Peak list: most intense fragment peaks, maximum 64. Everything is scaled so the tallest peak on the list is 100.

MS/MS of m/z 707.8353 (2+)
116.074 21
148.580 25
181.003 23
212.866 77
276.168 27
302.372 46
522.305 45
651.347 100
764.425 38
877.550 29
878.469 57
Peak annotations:
y2: 276.168
y4: 522.305
y5: 651.347
y6: 764.425
y7: 878.469
Candidate sequences:
1. TSSNM[Oxidation]NIEFVTR [high]
Modifications: oxidation on M5
Precursor error: +0.2 ppm
Backbone bonds with an ion: 5 of 11
Source protein: Non-selective voltage-gated ion channel 2 (POR2, P40478)
Species: Saccharomyces cerevisiae

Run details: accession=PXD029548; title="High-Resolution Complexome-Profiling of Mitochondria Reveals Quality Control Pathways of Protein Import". Sample from Saccharomyces cerevisiae. Complexome profiling of yeast mitochondria: digitonin-solubilised mitochondrial protein assemblies were separated by blue native gel electrophoresis, the gel lane was cryo-sliced into 0.3 mm slices and each slice was analysed by quantitative LC-MS to build abundance-mass profiles for the mitochondrial proteome. The profiles were used to find assemblies and quality-control factors at the protein import gate. Protease: trypsin. Instrument = Orbitrap Exploris 480.